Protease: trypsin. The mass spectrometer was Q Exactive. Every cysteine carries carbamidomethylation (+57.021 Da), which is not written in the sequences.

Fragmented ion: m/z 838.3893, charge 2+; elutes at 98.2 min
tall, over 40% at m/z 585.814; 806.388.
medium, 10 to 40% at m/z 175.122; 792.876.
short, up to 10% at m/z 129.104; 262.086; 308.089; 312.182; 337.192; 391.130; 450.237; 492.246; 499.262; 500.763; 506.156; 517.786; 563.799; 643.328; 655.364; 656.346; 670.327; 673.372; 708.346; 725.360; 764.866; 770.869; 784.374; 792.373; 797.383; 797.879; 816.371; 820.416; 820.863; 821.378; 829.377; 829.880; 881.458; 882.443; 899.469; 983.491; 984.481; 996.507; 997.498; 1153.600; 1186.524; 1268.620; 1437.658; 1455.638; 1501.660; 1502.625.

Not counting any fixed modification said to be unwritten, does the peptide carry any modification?
Modified: yes (oxidation on M1).

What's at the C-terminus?
Arginine, symbol R.

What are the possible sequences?
M(ox)NEDGLTPEQRVDR
Conf.: very strong

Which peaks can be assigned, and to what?
175.122 y1+, 262.086 b2+, 391.130 b3+, 450.237 y7++, 492.246 y8-NH3++, 499.262 internal QRVD, 500.763 y8++, 506.156 b4+, 585.814 y10++, 643.328 y11++, 655.364 y5-H2O+, 656.346 y5-NH3+, 673.372 y5+, 725.360 internal PEQRVD, 764.866 y13++, 806.388 precursor-CH4SO++, 829.377 precursor-H2O++, 829.880 precursor-NH3++, 881.458 y7-H2O+, 882.443 y7-NH3+, 899.469 y7+, 983.491 y8-NH3+, 1153.600 y10-NH3+, 1268.620 y11-NH3+, 1437.658 b13-CH4SO+, 1501.660 b13+

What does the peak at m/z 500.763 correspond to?
m/z 500.763 = y8++; the last 8 residues (TPEQRVDR), charge 2+.